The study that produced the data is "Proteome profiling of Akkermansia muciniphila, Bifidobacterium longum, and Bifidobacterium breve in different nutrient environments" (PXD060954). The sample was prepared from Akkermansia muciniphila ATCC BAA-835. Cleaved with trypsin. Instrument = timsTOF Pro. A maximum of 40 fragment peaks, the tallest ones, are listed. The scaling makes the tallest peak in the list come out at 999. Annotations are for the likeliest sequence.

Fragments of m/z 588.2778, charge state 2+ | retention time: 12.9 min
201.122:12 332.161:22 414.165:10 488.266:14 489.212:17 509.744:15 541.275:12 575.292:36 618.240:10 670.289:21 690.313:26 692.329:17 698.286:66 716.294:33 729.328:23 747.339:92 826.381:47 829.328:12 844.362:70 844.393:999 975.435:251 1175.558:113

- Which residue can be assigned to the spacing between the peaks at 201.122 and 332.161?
  The gap amounts to 131.039; the matching residue is methionine (M) at residue mass 131.040.

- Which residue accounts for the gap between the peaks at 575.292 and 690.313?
  The match is aspartate (D): gap 115.021, residue mass 115.027.

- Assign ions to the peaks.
  488.27 is y4; 575.29 is y5; 690.31 is y6; 747.34 is y7; 844.39 is y8; 975.44 is y9; 201.12 is b2; 332.16 is b3; 729.33 is y7-H2O; 826.38 is y8-H2O; 670.29 is b7-H2O

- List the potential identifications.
  SLMPGDSFGHK
Certainty: 0.99

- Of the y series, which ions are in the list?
  y4, y5, y6, y7, y8 and y9.

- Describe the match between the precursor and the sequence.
  m/z calculated: 588.2793. Resulting error: -2.6 ppm.

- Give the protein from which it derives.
  Peptidase M42 family protein (Amuc_0537, B2UP05), residues 348 to 358.

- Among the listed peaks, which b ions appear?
  b2 and b3.